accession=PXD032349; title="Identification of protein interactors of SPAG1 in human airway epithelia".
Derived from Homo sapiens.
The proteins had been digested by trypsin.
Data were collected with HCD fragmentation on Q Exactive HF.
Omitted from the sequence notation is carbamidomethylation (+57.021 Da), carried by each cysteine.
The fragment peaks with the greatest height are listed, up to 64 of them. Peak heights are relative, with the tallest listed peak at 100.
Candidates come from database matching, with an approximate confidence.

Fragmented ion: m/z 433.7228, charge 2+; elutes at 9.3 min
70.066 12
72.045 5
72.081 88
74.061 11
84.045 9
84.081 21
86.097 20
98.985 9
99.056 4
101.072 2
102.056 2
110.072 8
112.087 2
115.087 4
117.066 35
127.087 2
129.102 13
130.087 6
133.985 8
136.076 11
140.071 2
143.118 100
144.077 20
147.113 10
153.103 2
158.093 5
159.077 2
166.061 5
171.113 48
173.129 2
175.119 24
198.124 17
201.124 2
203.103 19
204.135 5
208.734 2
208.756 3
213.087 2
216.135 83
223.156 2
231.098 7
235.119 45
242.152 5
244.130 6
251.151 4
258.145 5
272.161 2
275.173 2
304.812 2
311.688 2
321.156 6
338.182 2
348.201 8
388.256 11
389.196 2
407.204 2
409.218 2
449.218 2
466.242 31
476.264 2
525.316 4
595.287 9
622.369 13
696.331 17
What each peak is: 72.081 [immonium V]; 74.061 [immonium T]; 84.045 [immonium E-H2O]; 102.056 [immonium E]; 112.087 [immonium R-NH3]; 136.076 [immonium Y]; 143.118 [a2]; 153.103 [b2-H2O]; 158.093 [y1-NH3]; 171.113 [b2]; 173.129 [internal VT-CO]; 175.119 [y1]; 201.124 [internal VT]; 203.103 [internal TE-CO]; 213.087 [internal TE-H2O]; 231.098 [internal TE]; 272.161 [b3]; 321.156 [y2-NH3]; 338.182 [y2]; 389.196 [y7-H2O 2+]; 409.218 [y3]; 449.218 [y4-NH3]; 466.242 [y4]; 595.287 [y5]; 696.331 [y6]
Best candidate: AVTEGAYR
Assignment confidence: 99%
Lower-ranked matches: none close
Molecular formula: C37H59N11O13
Intensity explained: 50%
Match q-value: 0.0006
Precursor neutral mass: 865.431 Da
Stretches of unproven order: A1-V2